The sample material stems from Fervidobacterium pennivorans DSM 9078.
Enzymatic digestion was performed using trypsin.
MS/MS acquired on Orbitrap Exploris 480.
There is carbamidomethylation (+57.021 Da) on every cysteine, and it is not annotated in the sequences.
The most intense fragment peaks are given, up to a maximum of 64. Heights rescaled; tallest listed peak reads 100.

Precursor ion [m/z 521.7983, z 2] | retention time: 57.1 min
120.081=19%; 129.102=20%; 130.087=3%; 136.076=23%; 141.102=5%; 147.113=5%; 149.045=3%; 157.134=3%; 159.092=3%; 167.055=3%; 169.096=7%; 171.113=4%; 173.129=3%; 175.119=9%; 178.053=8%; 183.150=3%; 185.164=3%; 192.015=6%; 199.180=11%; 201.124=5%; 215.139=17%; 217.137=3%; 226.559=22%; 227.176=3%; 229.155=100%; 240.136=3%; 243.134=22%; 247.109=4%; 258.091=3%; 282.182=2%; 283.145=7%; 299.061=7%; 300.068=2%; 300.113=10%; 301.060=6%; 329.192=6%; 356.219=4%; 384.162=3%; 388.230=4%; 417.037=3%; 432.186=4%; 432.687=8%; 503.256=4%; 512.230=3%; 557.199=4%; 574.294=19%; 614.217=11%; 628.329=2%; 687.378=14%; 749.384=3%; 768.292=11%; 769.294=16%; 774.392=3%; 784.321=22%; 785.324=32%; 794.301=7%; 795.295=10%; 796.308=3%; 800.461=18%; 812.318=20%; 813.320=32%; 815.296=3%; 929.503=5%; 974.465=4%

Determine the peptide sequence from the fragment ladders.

The neutral mass calculated from the precursor m/z 521.7983 and charge 2+ is 1041.582 Da.

y series | from C-terminus | start H2O + H+ (19.018):
y1 175.119: +156.101 = R
y3 388.230: +213.111 = maybe G + R, or N + V; order not shown
y4 503.256: +115.026 = D
y5 574.294: +71.038 = A
y6 687.378: +113.084 = L/I
y7 800.461: +113.083 = L/I
y8 929.503: +129.042 = E
Intact peptide (MH+) less the final y ion: 113.09 = L/I

b ions: N-terminus first, starting mass one proton (1.007):
b2 243.134: +242.127 = maybe E + L/I, or K + N; order not shown
b3 356.219: +113.085 = L/I

That gives LELLAD(213.111 Da)R; these steps do not settle the rest. Mass does not tell L from I, so L stands for either.

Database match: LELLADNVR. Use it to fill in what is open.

- NV: calculated 213.111, observed 213.111
The peptide's calculated mass is 1041.582 Da.

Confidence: confident
Peak annotations: 243.134 -> b2; 574.294 -> y5; 800.461 -> y7; 215.139 -> a2; 687.378 -> y6; 175.119 -> y1; 929.503 -> y8; 503.256 -> y4; 388.230 -> y3; 356.219 -> b3